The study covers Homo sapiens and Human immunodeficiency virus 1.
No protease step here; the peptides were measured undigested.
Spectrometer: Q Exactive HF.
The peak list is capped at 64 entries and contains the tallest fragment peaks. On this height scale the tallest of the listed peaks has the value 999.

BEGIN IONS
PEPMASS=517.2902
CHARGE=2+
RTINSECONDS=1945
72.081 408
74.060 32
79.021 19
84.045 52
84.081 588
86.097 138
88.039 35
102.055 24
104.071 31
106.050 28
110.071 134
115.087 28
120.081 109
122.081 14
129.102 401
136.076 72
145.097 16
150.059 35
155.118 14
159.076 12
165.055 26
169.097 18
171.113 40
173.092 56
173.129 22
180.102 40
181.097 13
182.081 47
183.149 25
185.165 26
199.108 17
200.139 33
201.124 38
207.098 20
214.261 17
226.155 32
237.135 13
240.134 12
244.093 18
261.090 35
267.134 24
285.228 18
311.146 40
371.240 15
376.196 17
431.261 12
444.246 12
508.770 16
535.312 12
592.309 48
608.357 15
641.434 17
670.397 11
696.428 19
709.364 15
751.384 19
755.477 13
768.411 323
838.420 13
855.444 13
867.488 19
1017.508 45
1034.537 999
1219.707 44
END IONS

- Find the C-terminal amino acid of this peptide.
  M (methionine).

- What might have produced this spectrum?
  {"KAKLTVNEM": 0.99}

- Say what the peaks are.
  150.059 is y1, 200.139 is b2, 641.434 is b6, 755.477 is b7, 261.090 is y2-H2O, 867.488 is b8-NH3, 508.770 is precursor-NH3^2, 72.081 is imm. V, 74.060 is imm. T, 84.045 is imm. E-H2O, 84.081 is imm. K-NH3, 86.097 is imm. L/I, 102.055 is imm. E

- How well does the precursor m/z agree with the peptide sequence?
  Referenced to the computed m/z of 517.2892, the error is +2.0 ppm.

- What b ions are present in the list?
  b2, b6 and b7.